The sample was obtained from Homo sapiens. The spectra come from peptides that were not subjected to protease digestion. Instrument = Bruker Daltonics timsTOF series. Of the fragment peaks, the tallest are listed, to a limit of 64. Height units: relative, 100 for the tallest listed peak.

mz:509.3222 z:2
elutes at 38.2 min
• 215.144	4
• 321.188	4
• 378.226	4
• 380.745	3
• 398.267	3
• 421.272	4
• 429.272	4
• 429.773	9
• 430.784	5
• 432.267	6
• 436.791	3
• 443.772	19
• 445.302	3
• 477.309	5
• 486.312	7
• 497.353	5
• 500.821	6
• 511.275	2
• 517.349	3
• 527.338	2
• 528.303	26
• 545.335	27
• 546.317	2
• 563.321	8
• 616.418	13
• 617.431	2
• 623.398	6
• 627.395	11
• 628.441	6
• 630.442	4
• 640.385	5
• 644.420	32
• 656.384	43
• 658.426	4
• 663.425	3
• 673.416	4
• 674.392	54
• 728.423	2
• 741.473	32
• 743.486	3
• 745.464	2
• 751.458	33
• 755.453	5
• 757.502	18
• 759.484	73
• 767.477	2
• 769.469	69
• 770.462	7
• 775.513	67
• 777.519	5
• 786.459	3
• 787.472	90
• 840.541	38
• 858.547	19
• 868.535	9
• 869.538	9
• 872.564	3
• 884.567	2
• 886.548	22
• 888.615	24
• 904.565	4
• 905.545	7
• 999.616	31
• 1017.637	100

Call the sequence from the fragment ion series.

Converting the precursor at m/z 509.3222 (2+) to neutral mass gives 1016.630 Da.

Reading the y ions from the C-terminus, with water plus a proton (19.018) as the start:
y(n) 628.441: +609.423 = residues left unassigned
y(n) 775.513: +147.072 = F
y(n) 888.615: +113.102 = L/I
From the last y ion to the whole peptide (MH+): 129.02 = E

b ions: N-terminus first, starting mass one proton (1.007):
b(n) 546.317: +545.310 = residues left unassigned
b(n) 674.392: +128.075 = K
b(n) 787.472: +113.080 = L/I
b(n) 886.548: +99.076 = V
From: last b ion; to: whole peptide (MH+ - H2O); difference: 113.08 = L/I

From b 546.317, y 628.441 and the neutral mass: 156.11 = R

Result: ELFRKLVL, 1016.638 Da (calculated). The masses do not tell L from I, so that choice is not read from the ladders.

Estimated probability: 99%
Fragment assignments:
m/z 628.441: y5
m/z 775.513: y6
m/z 888.615: y7
m/z 546.317: b4
m/z 674.392: b5
m/z 787.472: b6
m/z 886.548: b7
m/z 443.772: b7 2+
m/z 528.303: b4-H2O
m/z 656.384: b5-H2O
m/z 769.469: b6-H2O
m/z 770.462: b6-NH3
m/z 868.535: b7-H2O
m/z 869.538: b7-NH3
m/z 215.144: a2
m/z 759.484: a6
m/z 858.547: a7
m/z 500.821: parent-NH3 2+
m/z 1017.637: parent
m/z 432.267: int FRK
m/z 497.353: int RKLV